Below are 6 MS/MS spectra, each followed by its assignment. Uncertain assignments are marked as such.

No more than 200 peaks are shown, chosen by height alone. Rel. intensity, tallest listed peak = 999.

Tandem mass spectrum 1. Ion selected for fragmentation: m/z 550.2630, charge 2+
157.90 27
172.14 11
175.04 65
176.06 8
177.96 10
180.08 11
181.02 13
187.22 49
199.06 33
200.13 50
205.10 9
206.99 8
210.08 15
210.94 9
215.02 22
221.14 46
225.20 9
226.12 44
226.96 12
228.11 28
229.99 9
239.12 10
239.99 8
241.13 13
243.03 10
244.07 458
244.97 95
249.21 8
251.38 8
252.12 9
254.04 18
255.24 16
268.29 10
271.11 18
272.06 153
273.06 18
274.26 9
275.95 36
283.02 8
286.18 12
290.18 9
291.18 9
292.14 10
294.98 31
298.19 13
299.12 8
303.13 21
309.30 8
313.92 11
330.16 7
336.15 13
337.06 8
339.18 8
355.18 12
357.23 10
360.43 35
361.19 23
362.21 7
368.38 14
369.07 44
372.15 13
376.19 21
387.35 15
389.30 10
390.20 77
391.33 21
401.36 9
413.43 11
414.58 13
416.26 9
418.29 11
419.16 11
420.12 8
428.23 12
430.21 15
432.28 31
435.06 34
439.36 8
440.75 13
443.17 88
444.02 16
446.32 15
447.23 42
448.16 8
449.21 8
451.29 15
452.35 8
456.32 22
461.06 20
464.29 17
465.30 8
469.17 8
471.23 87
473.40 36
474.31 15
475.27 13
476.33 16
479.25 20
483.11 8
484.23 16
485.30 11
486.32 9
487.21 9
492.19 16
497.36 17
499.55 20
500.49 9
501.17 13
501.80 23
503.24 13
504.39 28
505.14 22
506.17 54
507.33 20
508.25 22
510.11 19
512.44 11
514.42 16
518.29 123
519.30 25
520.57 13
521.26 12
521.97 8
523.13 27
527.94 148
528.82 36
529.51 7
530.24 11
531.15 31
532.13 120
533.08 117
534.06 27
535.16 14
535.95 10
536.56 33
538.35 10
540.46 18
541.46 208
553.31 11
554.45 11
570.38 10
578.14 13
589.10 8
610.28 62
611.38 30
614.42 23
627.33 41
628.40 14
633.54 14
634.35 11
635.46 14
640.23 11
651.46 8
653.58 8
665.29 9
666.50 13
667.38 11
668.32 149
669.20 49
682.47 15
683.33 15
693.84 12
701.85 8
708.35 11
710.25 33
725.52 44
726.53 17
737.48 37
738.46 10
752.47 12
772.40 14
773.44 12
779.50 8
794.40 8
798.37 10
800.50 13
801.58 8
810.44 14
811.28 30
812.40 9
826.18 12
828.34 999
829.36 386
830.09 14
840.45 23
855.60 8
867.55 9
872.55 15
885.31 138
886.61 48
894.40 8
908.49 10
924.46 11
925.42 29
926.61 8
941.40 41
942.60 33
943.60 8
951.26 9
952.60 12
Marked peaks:
- y1 +R, 175.04
- y2 +K, 303.13
- y3 +S, 390.20
- y5 +DY, 668.32
- y6 +C(+57.02), 828.34
- y7 +L, 941.40
- y7^2, 471.23
- b2 +(+57.02)-TL, 272.06
- b3 +C(+57.02), 432.28
- b5 +DY, 710.25
- b7 +SK, 925.42
- y6-17, 811.28
- a2, 244.07
- precursor-18^2, 541.46
- y3 13C, 391.33
- y5 13C, 669.20
- y6-17 13C, 812.40
- y6 13C, 829.36
- b7 13C, 926.61
Leading candidate: (+57.02)-TLC(+57.02)DYSKR (confidence 0.80)

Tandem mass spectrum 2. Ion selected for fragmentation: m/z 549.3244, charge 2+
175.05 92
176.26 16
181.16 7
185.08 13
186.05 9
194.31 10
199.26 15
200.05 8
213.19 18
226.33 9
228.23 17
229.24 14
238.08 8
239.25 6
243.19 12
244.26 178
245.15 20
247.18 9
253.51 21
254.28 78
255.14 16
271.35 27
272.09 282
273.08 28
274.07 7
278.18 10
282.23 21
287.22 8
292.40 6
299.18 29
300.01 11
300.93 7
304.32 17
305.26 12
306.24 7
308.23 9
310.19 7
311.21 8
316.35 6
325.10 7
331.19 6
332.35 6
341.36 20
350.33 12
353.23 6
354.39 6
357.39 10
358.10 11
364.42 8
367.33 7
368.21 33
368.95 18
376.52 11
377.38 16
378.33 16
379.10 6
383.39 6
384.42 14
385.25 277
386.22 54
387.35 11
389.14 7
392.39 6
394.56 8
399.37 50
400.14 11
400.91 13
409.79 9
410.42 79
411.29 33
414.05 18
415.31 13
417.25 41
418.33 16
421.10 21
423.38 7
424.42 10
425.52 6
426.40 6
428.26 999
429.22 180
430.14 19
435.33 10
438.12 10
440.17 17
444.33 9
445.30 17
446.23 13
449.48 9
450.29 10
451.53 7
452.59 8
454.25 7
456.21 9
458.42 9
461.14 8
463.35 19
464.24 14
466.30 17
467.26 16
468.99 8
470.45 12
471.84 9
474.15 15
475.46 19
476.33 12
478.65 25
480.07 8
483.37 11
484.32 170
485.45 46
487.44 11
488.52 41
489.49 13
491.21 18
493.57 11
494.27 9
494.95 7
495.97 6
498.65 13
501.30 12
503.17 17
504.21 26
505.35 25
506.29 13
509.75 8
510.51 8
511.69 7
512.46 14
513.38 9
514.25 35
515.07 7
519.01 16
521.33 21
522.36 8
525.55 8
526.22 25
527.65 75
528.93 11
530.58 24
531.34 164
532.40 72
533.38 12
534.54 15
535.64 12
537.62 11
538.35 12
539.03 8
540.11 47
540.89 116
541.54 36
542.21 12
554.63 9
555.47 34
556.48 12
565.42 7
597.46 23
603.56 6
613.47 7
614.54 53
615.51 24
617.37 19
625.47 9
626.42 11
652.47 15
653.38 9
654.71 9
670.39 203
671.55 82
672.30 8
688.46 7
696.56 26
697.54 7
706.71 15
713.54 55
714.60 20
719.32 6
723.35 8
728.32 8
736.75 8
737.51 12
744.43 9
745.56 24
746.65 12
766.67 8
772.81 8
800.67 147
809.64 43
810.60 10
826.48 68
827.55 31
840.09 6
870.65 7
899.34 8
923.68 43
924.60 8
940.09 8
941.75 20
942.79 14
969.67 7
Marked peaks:
- y1 +R, 175.05
- y3 +PR, 428.26
- y6 +VAD, 713.54
- y7 +L, 826.48
- b2 +(+57.02)-TL, 272.09
- b3 +L, 385.25
- b4 +V, 484.32
- b5 +A, 555.47
- b6 +D, 670.39
- b8 +PR, 923.68
- y4-17, 526.22
- b2-18, 254.28
- a2, 244.26
- b3 13C, 386.22
- y3 13C, 429.22
- b4 13C, 485.45
- b5 13C, 556.48
- b6 13C, 671.55
- y6 13C, 714.60
- y7 13C, 827.55
- b8 13C, 924.60
Leading candidate: (+57.02)-TLLVADPRR (confidence 0.70)

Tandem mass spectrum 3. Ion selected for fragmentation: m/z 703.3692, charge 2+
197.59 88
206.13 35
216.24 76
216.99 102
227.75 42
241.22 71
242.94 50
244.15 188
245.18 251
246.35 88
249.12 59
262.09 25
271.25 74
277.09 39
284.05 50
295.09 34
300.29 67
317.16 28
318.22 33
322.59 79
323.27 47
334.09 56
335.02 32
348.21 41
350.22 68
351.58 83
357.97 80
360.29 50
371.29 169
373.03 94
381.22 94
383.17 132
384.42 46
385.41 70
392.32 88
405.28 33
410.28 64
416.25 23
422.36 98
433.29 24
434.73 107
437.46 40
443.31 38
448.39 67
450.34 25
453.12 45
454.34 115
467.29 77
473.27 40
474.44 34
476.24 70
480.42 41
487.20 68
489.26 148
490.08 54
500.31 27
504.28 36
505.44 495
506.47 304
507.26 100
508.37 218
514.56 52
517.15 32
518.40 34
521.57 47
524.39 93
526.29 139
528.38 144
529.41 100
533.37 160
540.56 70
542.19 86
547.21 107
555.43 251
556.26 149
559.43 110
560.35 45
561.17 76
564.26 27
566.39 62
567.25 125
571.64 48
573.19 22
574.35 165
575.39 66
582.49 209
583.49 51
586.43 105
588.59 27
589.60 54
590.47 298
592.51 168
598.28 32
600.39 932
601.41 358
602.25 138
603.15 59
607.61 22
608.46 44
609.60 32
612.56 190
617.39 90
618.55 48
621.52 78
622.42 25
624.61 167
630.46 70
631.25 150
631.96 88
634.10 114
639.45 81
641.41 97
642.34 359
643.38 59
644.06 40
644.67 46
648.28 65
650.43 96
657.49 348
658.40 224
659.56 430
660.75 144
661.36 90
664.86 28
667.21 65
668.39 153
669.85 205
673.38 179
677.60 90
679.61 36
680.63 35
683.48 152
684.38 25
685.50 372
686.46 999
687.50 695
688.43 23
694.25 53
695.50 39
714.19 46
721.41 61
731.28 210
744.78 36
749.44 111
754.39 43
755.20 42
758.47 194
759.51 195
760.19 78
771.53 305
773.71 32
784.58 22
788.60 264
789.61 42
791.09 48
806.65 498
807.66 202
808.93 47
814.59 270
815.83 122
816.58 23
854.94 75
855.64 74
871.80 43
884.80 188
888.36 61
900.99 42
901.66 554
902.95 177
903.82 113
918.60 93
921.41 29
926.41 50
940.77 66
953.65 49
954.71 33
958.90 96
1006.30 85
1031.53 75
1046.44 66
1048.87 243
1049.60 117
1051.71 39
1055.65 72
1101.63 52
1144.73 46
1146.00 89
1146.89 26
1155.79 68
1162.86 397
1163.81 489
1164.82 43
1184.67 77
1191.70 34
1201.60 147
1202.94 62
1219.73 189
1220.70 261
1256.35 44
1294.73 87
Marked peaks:
- y5, 600.39
- y6^2 +T, 351.58
- y7 +L, 814.59
- y8 +S, 901.66
- y9 +F, 1048.87
- y10 +N, 1162.86
- b2 +(+57.02)-SV, 244.15
- b4 +NF, 505.44
- b5 +S, 592.51
- b7 +LT, 806.65
- y10-18, 1144.73
- b5-18, 574.35
- b7-18, 788.60
- a2, 216.24
- y5 13C, 601.41
- b7 13C, 807.66
Leading candidate: (+57.02)-SVNFSLTPNEIK (confidence 0.75)

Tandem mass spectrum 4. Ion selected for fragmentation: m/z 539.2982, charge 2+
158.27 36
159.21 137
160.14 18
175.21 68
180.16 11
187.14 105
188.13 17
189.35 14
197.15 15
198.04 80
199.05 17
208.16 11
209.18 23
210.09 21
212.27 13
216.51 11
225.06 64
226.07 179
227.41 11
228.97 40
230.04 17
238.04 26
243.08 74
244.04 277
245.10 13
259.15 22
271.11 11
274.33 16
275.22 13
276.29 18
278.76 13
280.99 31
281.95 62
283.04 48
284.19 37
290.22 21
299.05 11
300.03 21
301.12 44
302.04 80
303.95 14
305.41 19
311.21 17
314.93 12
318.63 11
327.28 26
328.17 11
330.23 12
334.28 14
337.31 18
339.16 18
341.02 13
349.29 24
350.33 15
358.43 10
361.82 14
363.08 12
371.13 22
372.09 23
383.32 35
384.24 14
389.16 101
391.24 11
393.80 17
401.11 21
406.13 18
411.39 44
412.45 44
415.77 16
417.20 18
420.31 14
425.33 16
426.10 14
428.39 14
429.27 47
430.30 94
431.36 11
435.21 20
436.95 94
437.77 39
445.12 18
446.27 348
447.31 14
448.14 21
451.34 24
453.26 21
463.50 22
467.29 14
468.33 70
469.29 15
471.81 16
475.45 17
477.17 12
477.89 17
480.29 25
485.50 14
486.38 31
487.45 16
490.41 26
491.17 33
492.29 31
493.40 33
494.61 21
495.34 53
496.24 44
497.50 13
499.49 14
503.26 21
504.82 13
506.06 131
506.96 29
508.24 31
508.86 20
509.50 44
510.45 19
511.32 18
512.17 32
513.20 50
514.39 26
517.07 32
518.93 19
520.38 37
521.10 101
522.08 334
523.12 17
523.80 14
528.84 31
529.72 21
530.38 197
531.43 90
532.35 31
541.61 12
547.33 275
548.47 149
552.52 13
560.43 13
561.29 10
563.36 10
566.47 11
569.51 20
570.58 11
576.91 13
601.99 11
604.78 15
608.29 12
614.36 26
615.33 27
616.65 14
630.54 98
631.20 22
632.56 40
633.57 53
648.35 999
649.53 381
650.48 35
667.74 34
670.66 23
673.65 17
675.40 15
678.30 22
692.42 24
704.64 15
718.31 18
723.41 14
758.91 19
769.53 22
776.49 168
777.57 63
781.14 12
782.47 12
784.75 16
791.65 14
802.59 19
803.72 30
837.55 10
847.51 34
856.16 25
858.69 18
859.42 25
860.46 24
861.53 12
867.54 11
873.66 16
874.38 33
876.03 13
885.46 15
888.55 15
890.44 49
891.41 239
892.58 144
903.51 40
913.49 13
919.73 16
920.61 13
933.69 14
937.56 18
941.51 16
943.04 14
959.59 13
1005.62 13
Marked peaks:
- y1 +R, 175.21
- y4 +GLT, 446.27
- y5 +T, 547.33
- y6 +T, 648.35
- y7 +K, 776.49
- y8 +N(+0.98), 891.41
- b2 +SV, 187.14
- b4 +N(+0.98)K, 430.30
- b9, 903.51
- y2-17, 259.15
- y4-17, 429.27
- b6-18, 614.36
- b6-17, 615.33
- a2, 159.21
- y3 or y7^2, 389.16
- precursor-18^2, 530.38
- b4 13C, 431.36
- y4 13C, 447.31
- y6 13C, 649.53
- y7 13C, 777.57
- y8 13C, 892.58
Leading candidate: SVN(+0.98)KTTGLTR (confidence 0.90)

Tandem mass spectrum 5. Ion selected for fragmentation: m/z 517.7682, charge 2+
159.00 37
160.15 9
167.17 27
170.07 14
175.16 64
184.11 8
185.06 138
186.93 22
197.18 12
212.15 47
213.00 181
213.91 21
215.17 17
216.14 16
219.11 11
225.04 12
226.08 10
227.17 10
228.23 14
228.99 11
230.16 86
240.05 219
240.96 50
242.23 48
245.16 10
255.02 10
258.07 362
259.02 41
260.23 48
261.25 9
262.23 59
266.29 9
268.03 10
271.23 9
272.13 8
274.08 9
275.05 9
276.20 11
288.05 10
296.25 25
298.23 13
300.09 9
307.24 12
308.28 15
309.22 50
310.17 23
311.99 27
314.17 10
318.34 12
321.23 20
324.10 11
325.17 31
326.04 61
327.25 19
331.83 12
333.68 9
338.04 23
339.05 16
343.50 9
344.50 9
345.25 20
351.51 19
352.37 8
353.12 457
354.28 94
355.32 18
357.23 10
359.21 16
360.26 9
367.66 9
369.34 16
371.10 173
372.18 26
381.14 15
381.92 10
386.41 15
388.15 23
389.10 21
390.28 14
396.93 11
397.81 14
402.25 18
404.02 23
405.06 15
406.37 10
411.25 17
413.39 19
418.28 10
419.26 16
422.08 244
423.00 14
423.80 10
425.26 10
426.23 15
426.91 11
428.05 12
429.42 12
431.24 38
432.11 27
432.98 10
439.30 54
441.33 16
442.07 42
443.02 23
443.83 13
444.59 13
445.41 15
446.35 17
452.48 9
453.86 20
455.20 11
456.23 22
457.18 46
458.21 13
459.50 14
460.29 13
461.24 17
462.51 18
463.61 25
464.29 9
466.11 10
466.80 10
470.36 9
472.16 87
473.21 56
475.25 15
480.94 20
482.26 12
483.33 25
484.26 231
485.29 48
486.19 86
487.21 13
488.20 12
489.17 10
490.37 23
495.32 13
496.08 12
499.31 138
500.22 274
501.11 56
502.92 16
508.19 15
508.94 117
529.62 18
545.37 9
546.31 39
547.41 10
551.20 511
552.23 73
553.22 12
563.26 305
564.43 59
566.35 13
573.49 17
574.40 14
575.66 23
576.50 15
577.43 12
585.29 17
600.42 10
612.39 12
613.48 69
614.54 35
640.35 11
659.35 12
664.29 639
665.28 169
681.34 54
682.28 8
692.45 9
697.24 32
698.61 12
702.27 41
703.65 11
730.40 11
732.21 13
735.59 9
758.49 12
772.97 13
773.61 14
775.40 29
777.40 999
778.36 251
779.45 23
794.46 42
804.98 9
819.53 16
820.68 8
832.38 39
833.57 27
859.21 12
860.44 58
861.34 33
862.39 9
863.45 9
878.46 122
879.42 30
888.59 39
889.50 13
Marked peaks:
- y1 +R, 175.16
- y2 +S, 262.23
- y3 +C(+57.02), 422.08
- y4 +E, 551.20
- y5 +L, 664.29
- y6 +L, 777.40
- y7 +T, 878.46
- b2 +(+57.02)-VT, 258.07
- b3 +L, 371.10
- b4 +L, 484.26
- b5 +E, 613.48
- b2-18, 240.05
- b3-18, 353.12
- a2, 230.16
- precursor-18^2, 508.94
- b3-18 13C, 354.28
- b3 13C, 372.18
- y3 13C, 423.00
- b4 13C, 485.29
- y4 13C, 552.23
- b5 13C, 614.54
- y5 13C, 665.28
- y6 13C, 778.36
- y7 13C, 879.42
Leading candidate: (+57.02)-VTLLEC(+57.02)SR (confidence 0.85)

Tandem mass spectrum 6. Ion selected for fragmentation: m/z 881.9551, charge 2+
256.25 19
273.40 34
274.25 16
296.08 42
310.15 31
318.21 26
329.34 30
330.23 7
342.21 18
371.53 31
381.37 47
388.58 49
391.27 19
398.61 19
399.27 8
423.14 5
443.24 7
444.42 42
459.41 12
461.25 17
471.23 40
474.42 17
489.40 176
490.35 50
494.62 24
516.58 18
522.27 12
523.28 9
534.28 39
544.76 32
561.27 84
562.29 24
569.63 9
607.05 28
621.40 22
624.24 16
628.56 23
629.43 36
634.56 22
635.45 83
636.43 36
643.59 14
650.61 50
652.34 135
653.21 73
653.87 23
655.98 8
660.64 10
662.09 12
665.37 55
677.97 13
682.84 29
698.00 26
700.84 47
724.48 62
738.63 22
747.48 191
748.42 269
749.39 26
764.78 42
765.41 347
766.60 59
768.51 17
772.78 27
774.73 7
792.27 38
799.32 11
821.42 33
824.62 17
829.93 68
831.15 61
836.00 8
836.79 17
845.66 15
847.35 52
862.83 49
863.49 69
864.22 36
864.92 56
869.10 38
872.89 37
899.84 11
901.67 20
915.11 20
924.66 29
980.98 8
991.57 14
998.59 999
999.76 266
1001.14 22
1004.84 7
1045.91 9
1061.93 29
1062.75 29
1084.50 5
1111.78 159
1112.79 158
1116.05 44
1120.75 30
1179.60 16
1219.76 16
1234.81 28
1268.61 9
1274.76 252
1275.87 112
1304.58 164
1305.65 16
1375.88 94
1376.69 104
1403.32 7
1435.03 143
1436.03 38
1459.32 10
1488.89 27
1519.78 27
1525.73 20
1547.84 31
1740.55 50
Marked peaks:
- y8, 901.67
- y9 +P, 998.59
- y10 +L, 1111.78
- y11 +Y, 1274.76
- y12 +C(+57.02), 1435.03
- y13 +L, 1547.84
- b3 +(+57.02)-TGL, 329.34
- b4 +C(+57.02), 489.40
- b5 +Y, 652.34
- b6 +L, 765.41
- b9 +PEE, 1120.75
- b11 +LA, 1304.58
- b12 +A, 1375.88
- b13 +L, 1488.89
- b4-18, 471.23
- b6-18, 747.48
- b6-17, 748.42
- b4 13C, 490.35
- b5 13C, 653.21
- b6-17 13C, 749.39
- b6 13C, 766.60
- y9 13C, 999.76
- y11 13C, 1275.87
- b11 13C, 1305.65
- y12 13C, 1436.03
Leading candidate: (+57.02)-TGLC(+57.02)YLPEELAALQK (confidence 0.70)

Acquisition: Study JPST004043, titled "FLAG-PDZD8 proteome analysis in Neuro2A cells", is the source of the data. The sample analysed here came from Mus musculus. Digestion: trypsin. Tandem mass spectra were obtained on LTQ Orbitrap. MS2 resolution: low (0.5 m/z tolerance).